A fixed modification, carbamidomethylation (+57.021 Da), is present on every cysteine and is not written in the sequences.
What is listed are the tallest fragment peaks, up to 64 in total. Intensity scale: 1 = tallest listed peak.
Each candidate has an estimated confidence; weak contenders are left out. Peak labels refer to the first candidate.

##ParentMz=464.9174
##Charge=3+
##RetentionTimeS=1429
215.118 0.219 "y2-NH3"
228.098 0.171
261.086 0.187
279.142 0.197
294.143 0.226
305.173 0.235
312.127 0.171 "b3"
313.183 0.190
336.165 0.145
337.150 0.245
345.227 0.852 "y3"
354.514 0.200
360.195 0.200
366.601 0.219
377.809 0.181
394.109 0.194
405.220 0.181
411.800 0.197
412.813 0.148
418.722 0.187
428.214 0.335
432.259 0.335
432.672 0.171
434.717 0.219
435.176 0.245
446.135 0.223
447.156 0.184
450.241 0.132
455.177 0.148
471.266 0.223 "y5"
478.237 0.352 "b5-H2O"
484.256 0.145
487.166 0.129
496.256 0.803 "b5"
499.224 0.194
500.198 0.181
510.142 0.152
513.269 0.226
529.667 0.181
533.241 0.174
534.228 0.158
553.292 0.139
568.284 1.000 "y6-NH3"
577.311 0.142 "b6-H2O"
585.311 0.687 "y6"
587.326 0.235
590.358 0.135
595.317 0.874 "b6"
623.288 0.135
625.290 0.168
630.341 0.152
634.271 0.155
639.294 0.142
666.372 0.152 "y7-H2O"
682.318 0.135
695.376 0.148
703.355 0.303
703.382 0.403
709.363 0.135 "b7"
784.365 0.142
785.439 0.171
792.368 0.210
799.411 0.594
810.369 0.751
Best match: HSSALVNVNGS[Dehydrated]IGR
Posterior probability: 0.75
Could also be: other (confidence 0.25)
Measured neutral mass: 1391.730 Da

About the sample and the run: In terms of species, the sample is from Caulobacter vibrioides NA1000. Conditions of this sample: strain: NA1000; medium: PYE. Cleaved with trypsin. Spectra from timsTOF Pro.